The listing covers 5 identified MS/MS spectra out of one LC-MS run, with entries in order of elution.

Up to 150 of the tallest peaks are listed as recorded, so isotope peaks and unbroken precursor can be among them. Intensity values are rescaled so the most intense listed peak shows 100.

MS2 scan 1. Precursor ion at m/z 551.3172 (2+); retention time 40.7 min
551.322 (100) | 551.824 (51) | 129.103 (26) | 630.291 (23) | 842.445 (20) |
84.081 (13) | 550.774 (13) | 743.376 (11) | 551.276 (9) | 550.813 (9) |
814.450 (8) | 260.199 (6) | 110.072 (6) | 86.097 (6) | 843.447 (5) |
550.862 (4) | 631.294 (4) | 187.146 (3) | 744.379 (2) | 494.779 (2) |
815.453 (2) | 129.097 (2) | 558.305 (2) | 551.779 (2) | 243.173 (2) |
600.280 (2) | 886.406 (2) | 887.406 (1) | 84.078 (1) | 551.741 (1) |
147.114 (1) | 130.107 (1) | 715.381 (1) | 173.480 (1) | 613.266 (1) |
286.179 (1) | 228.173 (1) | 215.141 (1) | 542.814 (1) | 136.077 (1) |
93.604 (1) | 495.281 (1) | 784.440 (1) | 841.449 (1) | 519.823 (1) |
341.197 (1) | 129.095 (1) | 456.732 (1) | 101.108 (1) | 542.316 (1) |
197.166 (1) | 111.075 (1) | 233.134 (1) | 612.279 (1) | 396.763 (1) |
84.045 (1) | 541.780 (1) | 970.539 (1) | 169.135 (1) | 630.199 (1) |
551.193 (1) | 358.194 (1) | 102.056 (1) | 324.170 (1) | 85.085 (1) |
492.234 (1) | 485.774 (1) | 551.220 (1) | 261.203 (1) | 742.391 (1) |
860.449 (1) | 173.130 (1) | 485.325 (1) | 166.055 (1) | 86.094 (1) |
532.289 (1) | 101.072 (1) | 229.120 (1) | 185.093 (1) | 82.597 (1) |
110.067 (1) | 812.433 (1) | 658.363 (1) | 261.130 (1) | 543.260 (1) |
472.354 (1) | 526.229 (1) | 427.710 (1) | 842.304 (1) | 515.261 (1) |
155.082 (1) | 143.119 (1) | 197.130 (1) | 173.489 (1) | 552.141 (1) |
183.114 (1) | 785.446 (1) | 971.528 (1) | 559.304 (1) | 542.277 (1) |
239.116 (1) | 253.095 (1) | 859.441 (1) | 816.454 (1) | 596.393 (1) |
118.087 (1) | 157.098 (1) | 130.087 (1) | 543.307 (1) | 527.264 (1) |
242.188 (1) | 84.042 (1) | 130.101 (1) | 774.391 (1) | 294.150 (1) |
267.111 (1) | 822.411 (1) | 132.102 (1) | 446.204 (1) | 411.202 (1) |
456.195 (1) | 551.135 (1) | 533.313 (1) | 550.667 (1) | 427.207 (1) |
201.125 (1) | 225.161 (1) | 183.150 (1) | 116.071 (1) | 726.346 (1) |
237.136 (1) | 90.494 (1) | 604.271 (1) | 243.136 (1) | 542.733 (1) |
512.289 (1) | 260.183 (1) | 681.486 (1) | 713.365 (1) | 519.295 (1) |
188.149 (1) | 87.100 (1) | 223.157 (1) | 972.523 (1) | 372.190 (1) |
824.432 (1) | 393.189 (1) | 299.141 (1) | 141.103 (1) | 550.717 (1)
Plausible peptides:
#1 SPRSSDLVKL	near certain
Mass error: +0.8 ppm | From protein: Integrator complex subunit 7 (INTS7, Q9NVH2)
Annotated peaks: 84.081 (imm. K-NH3), 85.085 (imm. K-NH3 isotope), 86.097 (imm. L/I), 87.100 (imm. L/I isotope), 101.108 (imm. K), 132.102 (y1), 157.098 (a2), 185.093 (b2), 201.125 (internal-DL-CO), 228.173 (internal-VK), 229.120 (internal-DL), 242.188 (y2-H2O), 243.173 (y2-NH3), 260.199 (y2), 261.203 (y2 isotope), 324.170 (b3-NH3), 341.197 (b3), 372.190 (b7²⁺), 411.202 (b4-NH3), 446.204 (internal-RSSD), 472.354 (y4), 485.774 (b9²⁺), 515.261 (b5), 542.316 (prec-H2O²⁺), 542.814 (prec-NH3²⁺), 543.260 (internal-PRSSD), 551.322 (prec²⁺), 551.824 (prec²⁺ isotope), 612.279 (b6-H2O), 613.266 (b6-NH3), 630.291 (b6), 631.294 (b6 isotope), 715.381 (a7), 726.346 (b7-NH3), 743.376 (b7), 744.379 (b7 isotope), 814.450 (a8), 815.453 (a8 isotope), 816.454 (a8 2nd isotope), 824.432 (b8-H2O), 842.445 (b8), 843.447 (b8 isotope), 970.539 (b9)

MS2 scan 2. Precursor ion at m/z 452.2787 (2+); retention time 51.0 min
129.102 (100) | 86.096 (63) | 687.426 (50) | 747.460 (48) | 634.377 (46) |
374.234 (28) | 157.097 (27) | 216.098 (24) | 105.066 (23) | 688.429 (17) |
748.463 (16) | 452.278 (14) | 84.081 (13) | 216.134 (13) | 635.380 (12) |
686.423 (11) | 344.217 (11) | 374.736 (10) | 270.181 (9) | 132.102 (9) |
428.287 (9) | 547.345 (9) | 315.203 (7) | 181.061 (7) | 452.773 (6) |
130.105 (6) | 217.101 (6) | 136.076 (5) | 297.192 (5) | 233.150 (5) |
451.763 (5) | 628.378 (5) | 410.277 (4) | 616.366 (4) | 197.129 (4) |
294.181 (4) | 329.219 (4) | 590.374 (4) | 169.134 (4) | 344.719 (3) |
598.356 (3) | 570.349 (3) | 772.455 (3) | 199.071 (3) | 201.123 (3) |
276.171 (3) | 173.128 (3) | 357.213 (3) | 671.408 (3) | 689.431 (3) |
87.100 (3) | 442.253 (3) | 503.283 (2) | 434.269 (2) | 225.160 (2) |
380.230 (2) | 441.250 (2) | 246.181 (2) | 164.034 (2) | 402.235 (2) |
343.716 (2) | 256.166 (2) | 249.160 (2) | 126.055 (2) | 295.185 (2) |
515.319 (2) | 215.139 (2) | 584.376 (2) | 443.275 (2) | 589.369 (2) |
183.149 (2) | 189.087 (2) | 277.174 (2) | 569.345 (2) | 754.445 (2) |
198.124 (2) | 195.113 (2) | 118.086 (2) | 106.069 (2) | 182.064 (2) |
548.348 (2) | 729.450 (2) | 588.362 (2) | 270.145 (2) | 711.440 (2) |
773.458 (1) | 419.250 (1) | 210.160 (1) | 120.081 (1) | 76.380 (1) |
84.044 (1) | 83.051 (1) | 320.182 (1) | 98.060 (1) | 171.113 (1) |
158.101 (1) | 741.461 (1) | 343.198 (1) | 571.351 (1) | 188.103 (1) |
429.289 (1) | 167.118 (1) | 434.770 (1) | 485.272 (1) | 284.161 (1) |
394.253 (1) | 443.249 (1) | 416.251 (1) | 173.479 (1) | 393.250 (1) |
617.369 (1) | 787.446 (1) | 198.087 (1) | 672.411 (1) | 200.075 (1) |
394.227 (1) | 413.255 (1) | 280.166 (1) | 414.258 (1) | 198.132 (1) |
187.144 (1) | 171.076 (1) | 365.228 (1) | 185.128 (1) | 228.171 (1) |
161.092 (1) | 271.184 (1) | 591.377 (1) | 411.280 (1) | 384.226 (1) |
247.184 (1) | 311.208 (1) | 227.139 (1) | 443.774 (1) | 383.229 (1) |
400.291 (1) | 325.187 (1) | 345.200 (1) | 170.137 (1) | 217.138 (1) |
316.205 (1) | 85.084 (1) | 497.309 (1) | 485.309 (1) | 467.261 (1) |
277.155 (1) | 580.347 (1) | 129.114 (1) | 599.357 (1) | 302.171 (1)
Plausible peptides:
#1 GVISKVSTL	near certain
Mass error: -0.9 ppm | From protein: E3 ubiquitin-protein ligase HECTD1 (HECTD1, Q9ULT8)
Annotated peaks: 84.081 (imm. K-NH3), 85.084 (imm. K-NH3 isotope), 86.096 (imm. L/I), 87.100 (imm. L/I isotope), 129.102 (a2), 130.105 (a2 isotope), 132.102 (y1), 157.097 (b2), 158.101 (b2 isotope), 161.092 (internal-ST-CO), 171.076 (internal-ST-H2O), 173.128 (internal-IS-CO), 189.087 (internal-ST), 198.124 (internal-SK-H2O), 201.123 (internal-IS), 215.139 (y2-H2O), 216.134 (internal-SK), 217.138 (internal-SK isotope), 228.171 (internal-KV), 233.150 (y2), 270.181 (b3), 271.184 (b3 isotope), 297.192 (internal-SKV-H2O), 302.171 (y3-H2O), 315.203 (internal-SKV), 316.205 (internal-SKV isotope), 320.182 (y3), 329.219 (a4), 357.213 (b4), 365.228 (y7-H2O²⁺), 374.234 (y7²⁺), 374.736 (y7²⁺ isotope), 402.235 (internal-SKVS), 416.251 (internal-KVST), 419.250 (y4), 428.287 (internal-VISK), 429.289 (internal-VISK isotope), 443.275 (prec-H2O²⁺), 443.774 (prec-H2O²⁺ isotope), 452.278 (prec²⁺), 485.309 (b5), 547.345 (y5), 548.348 (y5 isotope), 584.376 (b6), 616.366 (y6-H2O), 617.369 (y6-H2O isotope), 634.377 (y6), 635.380 (y6 isotope), 671.408 (b7), 672.411 (b7 isotope), 729.450 (y7-H2O), 747.460 (y7), 748.463 (y7 isotope), 754.445 (b8-H2O), 772.455 (b8), 773.458 (b8 isotope)

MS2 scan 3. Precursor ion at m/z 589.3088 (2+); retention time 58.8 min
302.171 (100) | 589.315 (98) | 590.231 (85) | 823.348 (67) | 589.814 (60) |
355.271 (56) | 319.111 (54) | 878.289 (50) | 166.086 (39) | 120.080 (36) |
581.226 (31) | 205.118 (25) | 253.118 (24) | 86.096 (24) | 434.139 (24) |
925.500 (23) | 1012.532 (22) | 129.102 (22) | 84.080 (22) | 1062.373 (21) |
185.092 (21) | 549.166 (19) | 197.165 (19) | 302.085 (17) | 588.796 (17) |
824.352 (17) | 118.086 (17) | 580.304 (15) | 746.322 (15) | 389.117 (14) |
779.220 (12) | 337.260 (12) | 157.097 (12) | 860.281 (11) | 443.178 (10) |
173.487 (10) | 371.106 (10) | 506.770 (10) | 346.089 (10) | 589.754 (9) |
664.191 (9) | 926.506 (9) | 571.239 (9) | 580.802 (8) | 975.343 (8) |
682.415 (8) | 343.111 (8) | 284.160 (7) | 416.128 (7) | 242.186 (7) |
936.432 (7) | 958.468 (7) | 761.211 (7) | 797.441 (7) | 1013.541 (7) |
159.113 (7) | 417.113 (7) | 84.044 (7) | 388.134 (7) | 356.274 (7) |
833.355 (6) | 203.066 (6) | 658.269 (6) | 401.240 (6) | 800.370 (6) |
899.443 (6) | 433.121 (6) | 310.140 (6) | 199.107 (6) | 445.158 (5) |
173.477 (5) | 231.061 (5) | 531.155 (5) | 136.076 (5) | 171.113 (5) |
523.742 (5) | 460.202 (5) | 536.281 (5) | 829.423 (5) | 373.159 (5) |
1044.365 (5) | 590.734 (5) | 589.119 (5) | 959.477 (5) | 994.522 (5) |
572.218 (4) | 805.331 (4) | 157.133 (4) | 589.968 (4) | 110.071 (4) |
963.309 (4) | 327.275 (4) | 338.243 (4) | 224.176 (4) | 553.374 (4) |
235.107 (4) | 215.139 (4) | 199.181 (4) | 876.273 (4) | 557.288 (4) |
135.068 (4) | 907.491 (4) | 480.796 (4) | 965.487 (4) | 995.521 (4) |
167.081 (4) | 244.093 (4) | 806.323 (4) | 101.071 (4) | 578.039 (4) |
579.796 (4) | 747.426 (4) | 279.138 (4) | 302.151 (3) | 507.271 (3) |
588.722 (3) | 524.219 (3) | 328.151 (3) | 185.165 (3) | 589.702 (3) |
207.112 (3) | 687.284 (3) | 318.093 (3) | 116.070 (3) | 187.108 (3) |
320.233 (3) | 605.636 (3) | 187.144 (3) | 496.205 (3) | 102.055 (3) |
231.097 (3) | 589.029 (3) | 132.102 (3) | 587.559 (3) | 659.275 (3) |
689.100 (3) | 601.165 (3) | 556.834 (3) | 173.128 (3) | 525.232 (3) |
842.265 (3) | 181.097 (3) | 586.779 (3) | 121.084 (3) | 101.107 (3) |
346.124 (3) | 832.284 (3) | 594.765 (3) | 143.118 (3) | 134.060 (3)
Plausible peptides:
#1 KLLPTEDQSF	near certain
Mass error: +0.3 ppm | From protein: Nesprin-2 (SYNE2, Q8WXH0)
Annotated peaks: 84.044 (imm. E-H2O), 84.080 (imm. K-NH3), 86.096 (imm. L/I), 101.071 (imm. Q), 101.107 (a1), 102.055 (imm. E), 120.080 (imm. F), 121.084 (imm. F isotope), 166.086 (y1), 224.176 (b2-H2O), 235.107 (y2-H2O), 242.186 (b2), 253.118 (y2), 310.140 (internal-PTE-H2O), 327.275 (a3), 328.151 (internal-PTE), 337.260 (b3-H2O), 338.243 (b3-NH3), 346.124 (internal-TED), 355.271 (b3), 356.274 (b3 isotope), 443.178 (internal-PTED), 496.205 (y4), 506.770 (b9²⁺), 507.271 (b9²⁺ isotope), 553.374 (b5), 571.239 (internal-PTEDQ), 580.304 (prec-H2O²⁺), 580.802 (prec-H2O²⁺ isotope), 658.269 (internal-PTEDQS), 659.275 (internal-PTEDQS isotope), 682.415 (b6), 797.441 (b7), 805.331 (y7-H2O), 806.323 (y7-NH3), 823.348 (y7), 824.352 (y7 isotope), 907.491 (b8-H2O), 925.500 (b8), 926.506 (b8 isotope), 936.432 (y8), 994.522 (b9-H2O), 995.521 (b9-H2O isotope), 1012.532 (b9), 1013.541 (b9 isotope)

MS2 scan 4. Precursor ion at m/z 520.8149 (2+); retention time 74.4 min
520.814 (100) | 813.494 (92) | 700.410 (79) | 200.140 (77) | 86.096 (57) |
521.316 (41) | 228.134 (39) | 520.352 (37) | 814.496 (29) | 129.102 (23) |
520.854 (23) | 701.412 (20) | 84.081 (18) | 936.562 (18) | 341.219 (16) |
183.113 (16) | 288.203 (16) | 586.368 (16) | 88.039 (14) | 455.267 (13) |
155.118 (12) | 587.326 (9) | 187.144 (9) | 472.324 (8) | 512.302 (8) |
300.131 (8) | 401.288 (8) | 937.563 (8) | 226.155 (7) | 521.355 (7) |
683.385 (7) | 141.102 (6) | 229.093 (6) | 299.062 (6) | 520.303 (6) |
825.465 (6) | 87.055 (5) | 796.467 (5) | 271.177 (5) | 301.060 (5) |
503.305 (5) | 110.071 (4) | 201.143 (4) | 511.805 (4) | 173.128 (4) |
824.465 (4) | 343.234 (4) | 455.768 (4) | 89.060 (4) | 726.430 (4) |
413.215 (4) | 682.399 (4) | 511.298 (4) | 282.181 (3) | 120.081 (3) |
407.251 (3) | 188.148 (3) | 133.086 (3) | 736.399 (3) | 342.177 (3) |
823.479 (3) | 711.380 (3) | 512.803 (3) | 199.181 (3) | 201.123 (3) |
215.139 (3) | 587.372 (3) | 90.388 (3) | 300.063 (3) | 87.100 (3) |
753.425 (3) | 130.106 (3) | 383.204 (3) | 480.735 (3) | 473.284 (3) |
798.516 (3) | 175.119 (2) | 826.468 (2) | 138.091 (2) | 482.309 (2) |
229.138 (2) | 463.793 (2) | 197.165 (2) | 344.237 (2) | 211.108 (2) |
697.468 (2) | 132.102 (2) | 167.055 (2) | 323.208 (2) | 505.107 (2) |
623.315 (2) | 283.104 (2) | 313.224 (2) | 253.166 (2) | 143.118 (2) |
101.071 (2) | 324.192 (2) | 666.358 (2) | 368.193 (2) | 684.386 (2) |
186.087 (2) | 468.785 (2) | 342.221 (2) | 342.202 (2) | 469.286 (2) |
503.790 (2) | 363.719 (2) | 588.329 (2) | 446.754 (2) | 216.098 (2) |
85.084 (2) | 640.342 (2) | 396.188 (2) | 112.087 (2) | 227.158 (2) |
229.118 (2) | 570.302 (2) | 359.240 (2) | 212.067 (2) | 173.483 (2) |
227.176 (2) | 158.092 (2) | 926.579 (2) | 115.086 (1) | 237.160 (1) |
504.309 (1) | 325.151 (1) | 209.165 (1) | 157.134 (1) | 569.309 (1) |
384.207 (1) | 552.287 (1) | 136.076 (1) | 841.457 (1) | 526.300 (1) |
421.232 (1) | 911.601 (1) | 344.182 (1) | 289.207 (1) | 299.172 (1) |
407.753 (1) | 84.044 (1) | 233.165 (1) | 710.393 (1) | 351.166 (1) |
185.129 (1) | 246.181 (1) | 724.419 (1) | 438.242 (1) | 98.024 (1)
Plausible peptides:
#1 NLLNNAIRL	near certain
Mass error: +1.4 ppm | From protein: Nuclear pore complex protein Nup160 (NUP160, Q12769)
Annotated peaks: 86.096 (imm. L/I), 87.055 (a1), 87.100 (imm. L/I isotope), 112.087 (imm. R-NH3), 132.102 (y1), 157.134 (internal-AI-CO), 158.092 (internal-NA-CO), 185.129 (internal-AI), 186.087 (internal-NA), 199.181 (internal-LL-CO), 200.140 (a2), 201.143 (a2 isotope), 211.108 (b2-NH3), 227.176 (internal-LL), 228.134 (b2), 229.093 (internal-NN), 229.138 (b2 isotope), 271.177 (y2-NH3), 288.203 (y2), 289.207 (y2 isotope), 299.172 (internal-NAI), 300.131 (internal-NNA), 313.224 (a3), 323.208 (b3-H2O), 324.192 (b3-NH3), 341.219 (b3), 342.177 (internal-LNN), 342.221 (b3 isotope), 401.288 (y3), 407.251 (y7²⁺), 407.753 (y7²⁺ isotope), 413.215 (internal-LNNA), 446.754 (b8-NH3²⁺), 455.267 (b4), 463.793 (y8²⁺), 472.324 (y4), 511.805 (prec-H2O²⁺), 512.302 (prec-NH3²⁺), 512.803 (prec-NH3²⁺ isotope), 520.814 (prec²⁺), 521.316 (prec²⁺ isotope), 569.309 (b5), 586.368 (y5), 587.372 (y5 isotope), 623.315 (b6-NH3), 640.342 (b6), 683.385 (y6-NH3), 684.386 (y6-NH3 isotope), 700.410 (y6), 701.412 (y6 isotope), 736.399 (b7-NH3), 753.425 (b7), 796.467 (y7-NH3), 813.494 (y7), 814.496 (y7 isotope), 926.579 (y8)

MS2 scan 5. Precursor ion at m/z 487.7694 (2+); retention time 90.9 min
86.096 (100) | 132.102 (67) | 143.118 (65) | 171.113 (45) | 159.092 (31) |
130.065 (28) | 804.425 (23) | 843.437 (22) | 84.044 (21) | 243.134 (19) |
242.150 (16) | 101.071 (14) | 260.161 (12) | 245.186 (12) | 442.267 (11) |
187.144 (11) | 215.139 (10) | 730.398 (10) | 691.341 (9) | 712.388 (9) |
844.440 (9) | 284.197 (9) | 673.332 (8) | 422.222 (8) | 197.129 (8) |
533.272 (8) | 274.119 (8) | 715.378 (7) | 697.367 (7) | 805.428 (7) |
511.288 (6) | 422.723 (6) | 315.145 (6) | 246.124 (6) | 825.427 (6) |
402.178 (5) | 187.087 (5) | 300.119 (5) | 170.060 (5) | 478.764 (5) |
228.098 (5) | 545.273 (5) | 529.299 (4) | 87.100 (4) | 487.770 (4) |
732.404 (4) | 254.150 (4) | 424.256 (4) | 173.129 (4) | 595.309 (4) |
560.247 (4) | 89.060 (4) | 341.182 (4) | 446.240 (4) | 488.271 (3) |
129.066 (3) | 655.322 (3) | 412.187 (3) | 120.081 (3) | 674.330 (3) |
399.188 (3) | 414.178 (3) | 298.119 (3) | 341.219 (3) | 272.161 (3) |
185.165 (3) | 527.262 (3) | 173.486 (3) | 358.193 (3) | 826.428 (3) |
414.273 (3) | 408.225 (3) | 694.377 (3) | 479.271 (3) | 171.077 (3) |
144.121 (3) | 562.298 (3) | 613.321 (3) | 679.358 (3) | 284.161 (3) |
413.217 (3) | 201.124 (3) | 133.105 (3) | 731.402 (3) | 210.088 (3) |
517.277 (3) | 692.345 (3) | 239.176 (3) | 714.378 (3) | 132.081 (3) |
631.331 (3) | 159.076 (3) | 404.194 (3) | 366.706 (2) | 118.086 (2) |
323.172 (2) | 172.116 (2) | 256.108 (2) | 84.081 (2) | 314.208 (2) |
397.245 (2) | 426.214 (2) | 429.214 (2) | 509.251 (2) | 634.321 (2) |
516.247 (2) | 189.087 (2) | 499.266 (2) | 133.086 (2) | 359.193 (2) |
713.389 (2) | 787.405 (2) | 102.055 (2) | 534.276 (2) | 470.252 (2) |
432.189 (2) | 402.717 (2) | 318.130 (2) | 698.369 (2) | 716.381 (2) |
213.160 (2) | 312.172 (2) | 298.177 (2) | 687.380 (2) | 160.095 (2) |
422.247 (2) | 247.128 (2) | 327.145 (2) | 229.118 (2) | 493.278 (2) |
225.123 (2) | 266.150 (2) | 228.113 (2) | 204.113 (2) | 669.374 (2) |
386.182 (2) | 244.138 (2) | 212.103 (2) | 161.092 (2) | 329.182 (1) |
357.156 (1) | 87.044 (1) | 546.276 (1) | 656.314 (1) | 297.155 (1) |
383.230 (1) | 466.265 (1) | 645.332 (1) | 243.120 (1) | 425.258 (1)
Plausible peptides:
#1 AVLGTSWQL	near certain
Mass error: +1.0 ppm | From protein: Protein MON2 homolog (MON2, Q7Z3U7)
Annotated peaks: 84.044 (imm. Q-NH3), 86.096 (imm. L/I), 87.100 (imm. L/I isotope), 101.071 (imm. Q), 132.102 (y1), 133.105 (y1 isotope), 143.118 (a2), 144.121 (a2 isotope), 159.076 (internal-GT), 159.092 (imm. W), 160.095 (imm. W isotope), 161.092 (internal-TS-CO), 171.077 (internal-TS-H2O), 171.113 (b2), 172.116 (b2 isotope), 185.165 (internal-VL-CO), 189.087 (internal-TS), 213.160 (internal-VL), 242.150 (y2-H2O), 243.134 (y2-NH3), 244.138 (y2-NH3 isotope), 246.124 (internal-SW-CO), 247.128 (internal-SW-CO isotope), 254.150 (internal-LGT-H2O), 256.108 (internal-SW-H2O), 260.161 (y2), 272.161 (internal-LGT), 274.119 (internal-SW), 284.197 (b3), 315.145 (internal-WQ), 341.219 (b4), 359.193 (internal-LGTS), 402.178 (internal-SWQ), 414.273 (a5), 424.256 (b5-H2O), 425.258 (b5-H2O isotope), 429.214 (y3-NH3), 432.189 (internal-GTSW), 442.267 (b5), 446.240 (y3), 478.764 (prec-H2O²⁺), 487.770 (prec²⁺), 488.271 (prec²⁺ isotope), 511.288 (b6-H2O), 516.247 (y4-NH3), 529.299 (b6), 533.272 (y4), 534.276 (y4 isotope), 634.321 (y5), 673.332 (y6-H2O), 674.330 (y6-H2O isotope), 687.380 (a7), 691.341 (y6), 692.345 (y6 isotope), 697.367 (b7-H2O), 698.369 (b7-H2O isotope), 715.378 (b7), 716.381 (b7 isotope), 787.405 (y7-NH3), 804.425 (y7), 805.428 (y7 isotope), 825.427 (b8-H2O), 826.428 (b8-H2O isotope), 843.437 (b8), 844.440 (b8 isotope)

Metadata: Source organism: Homo sapiens. Conditions of this sample: run type: fraction series; strain: SK-N-MC expressing HLA-A*02:01; material: cells; health: Ewing sarcoma; treatment: interferon gamma; dose: 100 IU/mL; time: 24 h; extract: HLA class I peptides (bb7.2 immunoprecipitation); fraction: 8. Enzyme field: none; sample not digested. Instrument used: Orbitrap Fusion. Fragmentation used: HCD.